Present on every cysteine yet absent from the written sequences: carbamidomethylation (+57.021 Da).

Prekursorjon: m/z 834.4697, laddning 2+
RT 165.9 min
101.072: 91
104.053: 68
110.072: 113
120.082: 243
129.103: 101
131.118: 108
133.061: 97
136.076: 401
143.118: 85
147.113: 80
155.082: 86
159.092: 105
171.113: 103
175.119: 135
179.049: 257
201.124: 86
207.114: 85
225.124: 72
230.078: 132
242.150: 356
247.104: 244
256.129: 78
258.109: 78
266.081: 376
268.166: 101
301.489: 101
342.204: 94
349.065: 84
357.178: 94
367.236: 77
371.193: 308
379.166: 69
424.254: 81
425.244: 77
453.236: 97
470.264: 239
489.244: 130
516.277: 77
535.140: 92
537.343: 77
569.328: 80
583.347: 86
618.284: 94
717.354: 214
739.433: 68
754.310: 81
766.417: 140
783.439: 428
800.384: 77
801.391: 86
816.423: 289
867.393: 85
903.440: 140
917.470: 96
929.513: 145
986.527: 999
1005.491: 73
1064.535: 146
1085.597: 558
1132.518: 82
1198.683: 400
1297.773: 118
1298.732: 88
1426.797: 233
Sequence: LQEVLVGLVVEGEAGR (almost certain, 99%)
PTMs: none; Molecular formula: C73H126N20O24; Calculated mass: 1666.9254 Da; Error: -0.3 ppm; Share of listed intensity explained: 49%; Bonds covered: 11 of 15; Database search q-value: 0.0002; Protein: AHA1, activator of heat shock 90kDa 2 (AHSA2, E1BSW0); Position in protein: 40-55; Organism: Gallus gallus; Observed mass: 1666.925 Da
Fragment ions: immonium Q (101.072), int GL-CO (143.118), int GL (171.113), y1 (175.119), b2-NH3 (225.124), b2 (242.150), int QE (258.109), int EVL (342.204), int QEV (357.178), b3 (371.193), b4-NH3 (453.236), b4 (470.264), y5 (489.244), b5 (583.347), y6 (618.284), y7 (717.354), b7 (739.433), y8 (816.423), y9 (929.513), y10 (986.527), y11 (1085.597), y12 (1198.683), y14 (1426.797)

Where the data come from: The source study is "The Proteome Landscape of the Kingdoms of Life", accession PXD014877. enzyme=trypsin. Setup: Q Exactive, HCD.